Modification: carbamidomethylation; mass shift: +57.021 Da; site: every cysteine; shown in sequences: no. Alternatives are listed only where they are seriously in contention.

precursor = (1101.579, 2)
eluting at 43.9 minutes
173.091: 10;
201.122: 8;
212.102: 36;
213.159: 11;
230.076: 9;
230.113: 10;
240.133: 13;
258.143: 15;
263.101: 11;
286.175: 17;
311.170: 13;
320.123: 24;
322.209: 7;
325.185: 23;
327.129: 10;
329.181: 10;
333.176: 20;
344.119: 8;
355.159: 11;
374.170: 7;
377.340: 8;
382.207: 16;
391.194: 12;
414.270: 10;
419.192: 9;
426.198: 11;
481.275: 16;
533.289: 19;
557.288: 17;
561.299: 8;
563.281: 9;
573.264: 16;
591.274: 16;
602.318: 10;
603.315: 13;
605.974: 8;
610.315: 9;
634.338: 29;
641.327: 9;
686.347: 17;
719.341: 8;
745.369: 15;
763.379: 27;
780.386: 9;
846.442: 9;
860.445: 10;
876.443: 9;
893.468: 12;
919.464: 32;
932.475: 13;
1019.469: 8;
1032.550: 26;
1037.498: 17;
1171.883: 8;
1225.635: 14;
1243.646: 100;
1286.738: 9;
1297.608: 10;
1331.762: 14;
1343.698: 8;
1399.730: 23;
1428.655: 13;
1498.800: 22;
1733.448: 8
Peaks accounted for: y3 +GEK = 333.176; y5 +SI = 533.289; y6 +T = 634.338; y7 +E = 763.379; y9 +GV = 919.464; y10 +I = 1032.550; y12 +PN = 1243.646; y14 +GV = 1399.730; y15 +V = 1498.800; b2 +FN[Deamidated] = 263.101; b3 +G = 320.123; b4 +V = 419.192; b6 +TA = 591.274; b9 +LVG = 860.445; y2-H2O = 258.143; y7-H2O = 745.369; y12-H2O = 1225.635; b6-H2O = 573.264; b7-H2O = 686.347; a4 = 391.194; a6 = 563.281; TA internal = 173.091; VT internal = 201.122; PN internal = 212.102; LV internal = 213.159; TAL internal = 286.175; VPN internal = 311.170; PNI internal = 325.185; GVTA internal = 329.181; PNIG internal = 382.207; PNIGV internal = 481.275; PNIGVE internal = 610.315
Top hit: FN[Deamidated]GVTALVGVPNIGVETSIGEK, 95%
Modifications: deamidation on N2 | Formula: C98H160N24O33 | Theoretical neutral mass: 2201.1580 Da | Bonds covered: 14 of 21 | Source protein: DUF3575 domain-containing protein (Fjoh_3440, A5FEB5) | Measured neutral mass: 2201.143 Da | Residues whose order the peaks leave open: F1-N2, T5-A6, P11-N12, G14-V15, S18-I19, G20-K22

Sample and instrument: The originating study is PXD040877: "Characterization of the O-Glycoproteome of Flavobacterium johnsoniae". Sample from Flavobacterium johnsoniae UW101. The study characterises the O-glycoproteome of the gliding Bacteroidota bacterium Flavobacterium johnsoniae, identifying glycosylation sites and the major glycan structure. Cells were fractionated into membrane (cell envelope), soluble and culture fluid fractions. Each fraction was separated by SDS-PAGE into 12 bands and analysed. Conditions of this sample: strain: UW101; material: soluble fraction; extract: SDS-PAGE gel bands, trypsin digest. Digested with trypsin. Recorded on Orbitrap Fusion Lumos.